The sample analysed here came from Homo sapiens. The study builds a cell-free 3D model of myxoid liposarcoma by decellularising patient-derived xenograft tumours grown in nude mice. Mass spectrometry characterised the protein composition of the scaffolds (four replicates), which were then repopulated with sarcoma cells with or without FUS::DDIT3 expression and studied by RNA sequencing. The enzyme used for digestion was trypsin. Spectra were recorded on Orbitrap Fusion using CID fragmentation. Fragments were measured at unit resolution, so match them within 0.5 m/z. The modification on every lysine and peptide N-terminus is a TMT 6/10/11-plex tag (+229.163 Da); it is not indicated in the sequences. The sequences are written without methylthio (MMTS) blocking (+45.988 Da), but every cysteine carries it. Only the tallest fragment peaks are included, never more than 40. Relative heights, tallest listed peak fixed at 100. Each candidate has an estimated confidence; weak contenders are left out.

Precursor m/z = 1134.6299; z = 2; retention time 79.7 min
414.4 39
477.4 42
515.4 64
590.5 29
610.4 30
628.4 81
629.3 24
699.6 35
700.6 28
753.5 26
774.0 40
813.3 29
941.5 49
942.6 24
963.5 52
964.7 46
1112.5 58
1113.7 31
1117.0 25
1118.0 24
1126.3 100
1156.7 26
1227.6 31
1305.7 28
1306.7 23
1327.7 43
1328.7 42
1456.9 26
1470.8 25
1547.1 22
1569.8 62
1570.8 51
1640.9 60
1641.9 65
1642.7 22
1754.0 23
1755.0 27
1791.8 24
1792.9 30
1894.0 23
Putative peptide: AITIANQTNCPLYITK [almost certain, 99%]
Modified residues: only the fixed ones; Chemical formula: C95[13C]8H172N22[15N]2O28S2; Theoretical neutral mass: 2267.2423 Da; Backbone bonds with an ion: 11 of 15; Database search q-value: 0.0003; From protein: Dihydropyrimidinase-related protein 2 (DPYSL2, Q16555); Residues: 239-254; Taxon: Homo sapiens; Order not shown by the fragments: A1-I2, T8-N9, P11-L12, T15-K16
Annotated peaks: b2 (414.4), y2 (477.4), b3 (515.4), y3 (590.5), b4-H2O (610.4), b4 (628.4), b4 M+1 (629.3), b5 (699.6), y4 (753.5), b6 (813.3), b7 (941.5), b7 M+1 (942.6), y6 (963.5), y7 (1112.5), b9 (1156.7), b10 (1305.7), b10 M+1 (1306.7), y9 (1327.7), y9 M+1 (1328.7), y11 (1569.8), y11 M+1 (1570.8), y12 (1640.9), y12 M+1 (1641.9), y13 (1754.0), y13 M+1 (1755.0), b14 (1791.8), b14 M+1 (1792.9)